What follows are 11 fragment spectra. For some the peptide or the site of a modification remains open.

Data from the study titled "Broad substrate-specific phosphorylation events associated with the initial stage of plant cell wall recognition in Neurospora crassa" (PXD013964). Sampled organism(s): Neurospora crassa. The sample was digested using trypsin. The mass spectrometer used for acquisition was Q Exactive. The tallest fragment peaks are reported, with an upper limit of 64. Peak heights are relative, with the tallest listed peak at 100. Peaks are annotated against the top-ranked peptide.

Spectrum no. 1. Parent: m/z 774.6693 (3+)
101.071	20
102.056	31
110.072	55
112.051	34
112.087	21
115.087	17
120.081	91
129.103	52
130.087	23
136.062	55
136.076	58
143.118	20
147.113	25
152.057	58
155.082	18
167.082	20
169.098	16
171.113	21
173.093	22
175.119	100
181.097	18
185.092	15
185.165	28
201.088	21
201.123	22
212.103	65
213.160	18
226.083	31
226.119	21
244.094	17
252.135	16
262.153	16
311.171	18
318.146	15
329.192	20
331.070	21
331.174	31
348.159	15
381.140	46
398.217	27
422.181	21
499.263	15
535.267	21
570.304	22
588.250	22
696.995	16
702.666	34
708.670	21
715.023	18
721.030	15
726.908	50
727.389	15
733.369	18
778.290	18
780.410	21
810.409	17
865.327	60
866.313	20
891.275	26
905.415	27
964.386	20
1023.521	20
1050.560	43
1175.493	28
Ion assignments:
y1	147.113
y4	398.217
y5	499.263
y6	570.304
y7	733.369
y9	905.415
b7	891.275
y1-H2O	129.103
y1-NH3	130.087
imm(Q)	101.071
imm(H)	110.072
imm(R-NH3)	112.087
imm(Y)	136.076
Best candidate: RTS[+79.9663]S[+79.9663]NGQLVGSGIGDYATHGGK
Chance of being right: 40%
Other possibilities: RT[+79.9663]SS[+79.9663]NGQLVGSGIGDYATHGGK (20%); RT[+79.9663]S[+79.9663]SNGQLVGSGIGDYATHGGK (20%); other (20%)
Positional isomers that this scan does not fully resolve.

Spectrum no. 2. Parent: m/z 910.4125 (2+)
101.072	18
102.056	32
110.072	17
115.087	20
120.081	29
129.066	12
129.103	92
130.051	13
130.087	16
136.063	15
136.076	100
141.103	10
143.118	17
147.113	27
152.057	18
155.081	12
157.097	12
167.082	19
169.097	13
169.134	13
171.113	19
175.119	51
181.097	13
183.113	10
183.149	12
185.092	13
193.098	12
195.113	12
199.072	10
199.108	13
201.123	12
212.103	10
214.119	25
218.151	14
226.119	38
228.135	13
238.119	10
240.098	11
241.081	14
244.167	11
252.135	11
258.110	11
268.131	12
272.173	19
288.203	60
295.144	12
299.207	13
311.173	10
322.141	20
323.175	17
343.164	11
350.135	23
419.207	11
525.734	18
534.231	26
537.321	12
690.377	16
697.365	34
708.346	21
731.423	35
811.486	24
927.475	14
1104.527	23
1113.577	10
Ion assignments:
y1	147.113
y2	244.167
y8	697.365
y1-H2O	129.103
y1-NH3	130.087
y10-H3PO4	927.475
y12-H3PO4	1113.577
imm(F)	120.081
imm(Y)	136.076
Best candidate: MKDAYSVFT[+79.9663]PGANGGPK
Chance of being right: 75%
Other possibilities: MKDAYS[+79.9663]VFTPGANGGPK (10%)
Positional isomers that this scan does not fully resolve.
Protein: protein-tyrosine-phosphatase (NCU05364, Q1K8L1)

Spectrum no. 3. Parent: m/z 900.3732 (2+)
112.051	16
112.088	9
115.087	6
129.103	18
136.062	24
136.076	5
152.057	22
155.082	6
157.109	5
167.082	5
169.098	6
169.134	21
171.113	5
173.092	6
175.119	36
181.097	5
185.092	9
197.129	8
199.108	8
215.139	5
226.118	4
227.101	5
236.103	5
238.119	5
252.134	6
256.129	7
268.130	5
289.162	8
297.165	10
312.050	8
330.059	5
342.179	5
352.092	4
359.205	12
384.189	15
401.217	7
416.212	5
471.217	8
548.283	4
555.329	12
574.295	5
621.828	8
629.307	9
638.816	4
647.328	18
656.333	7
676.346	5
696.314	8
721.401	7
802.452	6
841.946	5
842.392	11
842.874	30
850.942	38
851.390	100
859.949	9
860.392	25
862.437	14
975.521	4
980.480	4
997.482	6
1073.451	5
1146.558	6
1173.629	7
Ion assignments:
y1	175.119
y3	401.217
y5	629.307
y1-H2O	157.109
y3-NH3	384.189
b4-H3PO4	471.217
b9-H3PO4	1073.451
parent-H3PO4²⁺	851.390
imm(R-NH3)	112.088
Best candidate: RMNS[+79.9663]QSQQMPMPER
Chance of being right: 65%
Other possibilities: RMNSQS[+79.9663]QQMPMPER (20%)
Positional isomers that this scan does not fully resolve.
Protein: Protein kinase Yak1 (prk-2, Q7SBT7)

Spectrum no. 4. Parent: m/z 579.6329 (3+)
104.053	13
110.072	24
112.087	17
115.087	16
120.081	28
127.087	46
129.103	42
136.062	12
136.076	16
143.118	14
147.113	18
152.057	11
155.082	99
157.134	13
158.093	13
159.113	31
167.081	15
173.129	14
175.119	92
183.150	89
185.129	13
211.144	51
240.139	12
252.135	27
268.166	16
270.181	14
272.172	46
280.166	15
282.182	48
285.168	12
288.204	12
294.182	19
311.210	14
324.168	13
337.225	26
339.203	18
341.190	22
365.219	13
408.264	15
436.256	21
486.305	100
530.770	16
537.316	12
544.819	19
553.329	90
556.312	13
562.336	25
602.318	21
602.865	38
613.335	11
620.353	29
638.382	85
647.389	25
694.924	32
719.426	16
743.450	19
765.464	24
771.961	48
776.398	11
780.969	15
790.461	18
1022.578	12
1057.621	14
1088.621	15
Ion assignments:
y1	175.119
y2	272.172
y7²⁺	341.190
b2	285.168
b4²⁺	240.139
y1-NH3	158.093
b8-H3PO4²⁺	436.256
imm(R-NH3)	112.087
Best candidate: RQPPPLS[+79.9663]LSPAGPSPR
Chance of being right: 75%
Other possibilities: RQPPPLSLS[+79.9663]PAGPSPR (10%)
Positional isomers that this scan does not fully resolve.
Protein: Tetratricopeptide repeat protein 15 (NCU04498, V5IP18)

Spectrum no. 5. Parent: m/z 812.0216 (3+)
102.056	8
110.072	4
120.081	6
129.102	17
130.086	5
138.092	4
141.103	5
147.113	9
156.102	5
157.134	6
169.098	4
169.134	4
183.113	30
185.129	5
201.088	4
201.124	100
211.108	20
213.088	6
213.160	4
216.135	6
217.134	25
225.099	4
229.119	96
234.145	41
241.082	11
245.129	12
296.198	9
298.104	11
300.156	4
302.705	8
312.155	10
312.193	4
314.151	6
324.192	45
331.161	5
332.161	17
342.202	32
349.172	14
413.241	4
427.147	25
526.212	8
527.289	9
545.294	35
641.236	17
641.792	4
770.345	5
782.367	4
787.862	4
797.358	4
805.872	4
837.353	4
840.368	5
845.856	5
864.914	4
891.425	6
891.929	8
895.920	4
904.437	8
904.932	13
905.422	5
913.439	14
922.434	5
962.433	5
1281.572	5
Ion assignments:
y1	147.113
y2	234.145
y3	349.172
y5	545.294
b2	229.119
b3	342.202
b4	413.241
y1-H2O	129.102
y1-NH3	130.086
y2-H2O	216.135
y3-H2O	331.161
y15-H3PO4²⁺	840.368
y17-H3PO4²⁺	962.433
b2-H2O	211.108
b3-H2O	324.192
a1	102.056
a2	201.124
internal AP-CO	141.103
internal LA-CO	157.134
internal AP	169.098
internal LA	185.129
internal VL	213.160
internal PF-CO	217.134
internal SH	225.099
internal PF	245.129
internal PVD	312.155
imm(H)	110.072
imm(F)	120.081
Best candidate: EVLAPFS[+79.9663]MSHTNGRTT[+79.9663]PVDSK
Chance of being right: 20%
Other possibilities: EVLAPFSMS[+79.9663]HTNGRTT[+79.9663]PVDSK (15%); EVLAPFSMSHTNGRT[+79.9663]T[+79.9663]PVDSK (15%); EVLAPFSMSHT[+79.9663]NGRTT[+79.9663]PVDSK (10%); other (40%)
Positional isomers that this scan does not fully resolve.

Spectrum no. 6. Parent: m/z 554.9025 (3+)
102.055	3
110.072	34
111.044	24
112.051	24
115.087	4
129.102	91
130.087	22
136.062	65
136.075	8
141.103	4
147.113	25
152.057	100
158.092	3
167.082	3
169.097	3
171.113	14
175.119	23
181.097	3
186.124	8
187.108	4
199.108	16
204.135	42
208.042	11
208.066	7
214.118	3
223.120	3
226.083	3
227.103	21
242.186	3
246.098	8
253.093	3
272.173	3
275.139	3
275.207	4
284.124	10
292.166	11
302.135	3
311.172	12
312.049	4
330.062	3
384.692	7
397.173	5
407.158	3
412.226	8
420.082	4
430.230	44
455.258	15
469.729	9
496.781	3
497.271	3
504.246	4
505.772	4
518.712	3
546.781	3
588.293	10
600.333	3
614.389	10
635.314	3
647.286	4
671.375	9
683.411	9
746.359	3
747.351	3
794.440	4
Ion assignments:
y1	147.113
y2	204.135
y4	430.230
y6	600.333
y7	671.375
b2	292.166
y1-H2O	129.102
y1-NH3	130.087
y2-H2O	186.124
y2-NH3	187.108
y11-H3PO4²⁺	546.781
b2-NH3	275.139
b9-H3PO4²⁺	518.712
internal PEG	284.124
imm(E)	102.055
imm(H)	110.072
imm(Y)	136.075
Best candidate: KYT[+79.9663]SQS[+79.9663]HAAVPEGK
Chance of being right: 60%
Other possibilities: KYT[+79.9663]S[+79.9663]QSHAAVPEGK (20%); KYTS[+79.9663]QS[+79.9663]HAAVPEGK (15%)
Positional isomers that this scan does not fully resolve.
Protein: ABC transporter CDR4 (NCU05591, Q7S6X2)

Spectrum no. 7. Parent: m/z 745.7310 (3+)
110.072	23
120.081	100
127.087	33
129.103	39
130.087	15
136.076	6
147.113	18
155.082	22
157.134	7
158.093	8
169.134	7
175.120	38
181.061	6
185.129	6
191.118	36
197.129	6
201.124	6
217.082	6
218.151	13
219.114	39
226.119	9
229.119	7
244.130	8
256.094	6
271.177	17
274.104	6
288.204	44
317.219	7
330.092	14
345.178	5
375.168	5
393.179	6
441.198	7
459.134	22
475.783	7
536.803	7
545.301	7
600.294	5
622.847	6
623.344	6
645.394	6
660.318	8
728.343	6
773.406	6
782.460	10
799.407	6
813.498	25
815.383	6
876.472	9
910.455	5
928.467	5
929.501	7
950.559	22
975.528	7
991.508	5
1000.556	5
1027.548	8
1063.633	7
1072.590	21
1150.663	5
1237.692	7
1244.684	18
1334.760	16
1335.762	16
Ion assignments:
y1	147.113
y2	218.151
y3	317.219
y6	645.394
y7	782.460
y9	1000.556
y11	1244.684
y11²⁺	622.847
b2	219.114
b9	991.508
y1-H2O	129.103
y1-NH3	130.087
y2-NH3	201.124
a2	191.118
internal TDK	345.178
internal PFAFH	600.294
imm(H)	110.072
imm(F)	120.081
y11²⁺+i	623.344
Best candidate: FALDTTDKVPFAFHQSIVAK
Chance of being right: 90%
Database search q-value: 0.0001 | Protein: Uncharacterized protein (NCU01257, Q1K6R5)

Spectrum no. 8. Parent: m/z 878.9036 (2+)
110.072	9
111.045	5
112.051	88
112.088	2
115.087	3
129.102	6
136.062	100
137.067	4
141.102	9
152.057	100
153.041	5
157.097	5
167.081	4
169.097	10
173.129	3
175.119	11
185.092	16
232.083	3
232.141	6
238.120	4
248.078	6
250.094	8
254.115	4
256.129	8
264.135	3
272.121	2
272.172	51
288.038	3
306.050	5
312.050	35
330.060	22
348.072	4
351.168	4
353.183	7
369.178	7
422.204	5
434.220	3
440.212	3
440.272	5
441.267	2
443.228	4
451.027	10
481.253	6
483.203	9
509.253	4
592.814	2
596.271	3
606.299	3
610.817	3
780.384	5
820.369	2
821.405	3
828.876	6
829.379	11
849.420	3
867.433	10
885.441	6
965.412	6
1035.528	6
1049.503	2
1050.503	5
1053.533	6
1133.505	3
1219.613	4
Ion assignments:
y1	175.119
y2	272.172
y9	965.412
y9²⁺	483.203
y11	1133.505
b2	169.097
b3	256.129
b4	353.183
b5	440.212
y9-H3PO4	867.433
y9-H3PO4²⁺	434.220
y11-H3PO4	1035.528
y13-H3PO4	1219.613
b3-H2O	238.120
b5-H2O	422.204
b7-H2O	606.299
a2	141.102
internal PSPS	369.178
imm(R-NH3)	112.088
Best candidate: APSPSPSPAPPSGSST[+79.9663]PR
Chance of being right: 60%
Other possibilities: APSPSPSPAPPSGS[+79.9663]STPR (10%); APSPSPSPAPPSGSS[+79.9663]TPR (5%); APSPSPS[+79.9663]PAPPSGSSTPR (5%); other (20%)
Positional isomers that this scan does not fully resolve.

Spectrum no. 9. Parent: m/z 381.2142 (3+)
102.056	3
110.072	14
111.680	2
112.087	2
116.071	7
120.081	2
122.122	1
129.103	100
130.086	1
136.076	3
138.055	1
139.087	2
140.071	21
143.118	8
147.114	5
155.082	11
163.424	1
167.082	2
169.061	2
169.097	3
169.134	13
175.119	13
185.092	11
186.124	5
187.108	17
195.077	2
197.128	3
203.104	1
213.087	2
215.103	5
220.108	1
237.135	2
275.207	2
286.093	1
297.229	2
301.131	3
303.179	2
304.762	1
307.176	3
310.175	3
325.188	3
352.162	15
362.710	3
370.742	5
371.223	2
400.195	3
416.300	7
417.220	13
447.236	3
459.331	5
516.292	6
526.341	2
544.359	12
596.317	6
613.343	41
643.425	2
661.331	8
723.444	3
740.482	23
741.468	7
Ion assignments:
y1	175.119
y2	303.179
y3	417.220
y4	516.292
y5	613.343
y5²⁺	307.176
y6²⁺	371.223
y3-NH3	400.195
y5-NH3	596.317
y6-NH3²⁺	362.710
b2-H2O	213.087
a1	102.056
a2	203.104
imm(R-NH3)	112.087
Best candidate: ETGLKPVNQR
Chance of being right: 99%
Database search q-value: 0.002 | Protein: Small ribosomal subunit protein bS18m (rsm18, Q1K8E0)

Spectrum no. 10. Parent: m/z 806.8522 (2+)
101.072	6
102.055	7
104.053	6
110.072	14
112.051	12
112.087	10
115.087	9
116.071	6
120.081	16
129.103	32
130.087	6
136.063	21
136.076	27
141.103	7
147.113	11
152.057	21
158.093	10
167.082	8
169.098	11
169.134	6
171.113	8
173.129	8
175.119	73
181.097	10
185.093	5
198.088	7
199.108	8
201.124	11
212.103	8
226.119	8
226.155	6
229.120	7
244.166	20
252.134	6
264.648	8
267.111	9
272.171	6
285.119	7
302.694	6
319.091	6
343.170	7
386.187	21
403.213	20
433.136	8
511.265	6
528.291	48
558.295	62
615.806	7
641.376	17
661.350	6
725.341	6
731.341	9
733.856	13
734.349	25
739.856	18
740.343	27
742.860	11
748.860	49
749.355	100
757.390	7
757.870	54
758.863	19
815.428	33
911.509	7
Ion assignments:
y1	175.119
y3	403.213
y7	815.428
y10²⁺	558.295
y11²⁺	615.806
y1-NH3	158.093
y3-NH3	386.187
b2-H2O	198.088
b3-H3PO4	285.119
a1	101.072
parent-H3PO4²⁺	757.870
imm(M)	104.053
imm(R-NH3)	112.087
Best candidate: QSS[+79.9663]DSGRPMAIPMR
Chance of being right: 65%
Other possibilities: QS[+79.9663]SDSGRPMAIPMR (25%)
Positional isomers that this scan does not fully resolve.
Protein: non-specific serine/threonine protein kinase (stk-10, V5IQP2)

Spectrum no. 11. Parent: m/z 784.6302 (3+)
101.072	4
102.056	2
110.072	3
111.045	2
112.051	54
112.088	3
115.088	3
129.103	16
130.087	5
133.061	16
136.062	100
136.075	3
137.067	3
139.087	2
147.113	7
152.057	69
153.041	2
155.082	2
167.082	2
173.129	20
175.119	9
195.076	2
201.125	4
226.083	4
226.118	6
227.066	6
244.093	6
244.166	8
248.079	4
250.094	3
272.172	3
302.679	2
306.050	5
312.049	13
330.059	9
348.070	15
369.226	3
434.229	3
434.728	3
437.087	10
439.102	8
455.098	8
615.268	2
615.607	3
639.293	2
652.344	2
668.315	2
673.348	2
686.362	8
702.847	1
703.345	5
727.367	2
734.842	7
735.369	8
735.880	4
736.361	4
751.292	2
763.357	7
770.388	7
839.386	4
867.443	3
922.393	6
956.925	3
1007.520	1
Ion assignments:
y1	147.113
y6	763.357
y13²⁺	839.386
b2	244.093
y1-H2O	129.103
y1-NH3	130.087
b2-H2O	226.083
b2-NH3	227.066
imm(Q)	101.072
imm(E)	102.056
imm(R-NH3)	112.088
Best candidate: DQPS[+79.9663]S[+79.9663]PRDEC[+57.0215]EKPQMMEK
Chance of being right: 60%
Other possibilities: other (40%)